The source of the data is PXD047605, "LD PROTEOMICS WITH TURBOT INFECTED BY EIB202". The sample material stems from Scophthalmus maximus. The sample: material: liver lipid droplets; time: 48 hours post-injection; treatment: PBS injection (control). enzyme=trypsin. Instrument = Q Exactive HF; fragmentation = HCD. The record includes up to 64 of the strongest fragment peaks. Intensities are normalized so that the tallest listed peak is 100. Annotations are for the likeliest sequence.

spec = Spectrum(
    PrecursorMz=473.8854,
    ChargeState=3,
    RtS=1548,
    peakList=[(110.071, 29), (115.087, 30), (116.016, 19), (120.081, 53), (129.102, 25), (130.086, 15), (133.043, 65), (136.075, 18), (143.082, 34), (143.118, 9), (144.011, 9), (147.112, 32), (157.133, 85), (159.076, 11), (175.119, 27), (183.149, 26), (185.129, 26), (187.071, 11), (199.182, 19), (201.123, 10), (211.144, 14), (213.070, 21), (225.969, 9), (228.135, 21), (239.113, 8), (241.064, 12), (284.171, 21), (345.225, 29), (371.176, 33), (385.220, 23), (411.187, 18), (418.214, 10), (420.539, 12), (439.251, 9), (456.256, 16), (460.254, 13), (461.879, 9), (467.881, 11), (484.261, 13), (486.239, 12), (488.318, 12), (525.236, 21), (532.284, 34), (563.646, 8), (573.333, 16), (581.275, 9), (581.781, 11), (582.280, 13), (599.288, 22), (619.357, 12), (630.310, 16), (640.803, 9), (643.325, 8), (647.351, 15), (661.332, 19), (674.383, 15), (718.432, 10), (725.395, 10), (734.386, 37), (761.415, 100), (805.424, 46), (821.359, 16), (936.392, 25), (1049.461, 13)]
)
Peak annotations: y1 +K at 147.112; y2 +H at 284.171; y3 +T at 385.220; y4 +F at 532.284; y5 +E at 661.332; y6 +C(+57.02) at 821.359; y6++ at 411.187; y7 +D at 936.392; y8 +L at 1049.461; y8++ at 525.236; y9++ +L at 581.781; y10++ +P at 630.310; y10+++ at 420.539; b3 +C(+57.02)PL at 371.176; b4 +L at 484.261; b5 +D at 599.288; y1-H2O at 129.102; y1-NH3 at 130.086; y5-H2O at 643.325; b5-H2O at 581.275; a1 at 133.043; precursor-H2O+++ at 467.881; imm H at 110.071; imm F at 120.081; y9++ isotope at 582.280
Candidate peptides:
- C(+57.02)PLLDC(+57.02)EFTHK 0.99
PTMs: carbamidomethylation on C1 and carbamidomethylation on C6; Chemical formula: C61H94N16O19S2; Calculated mass: 1418.6323 Da; Precursor mass error: +1.5 ppm; Bond coverage: 10 of 10; Order not fixed by the main ion series: none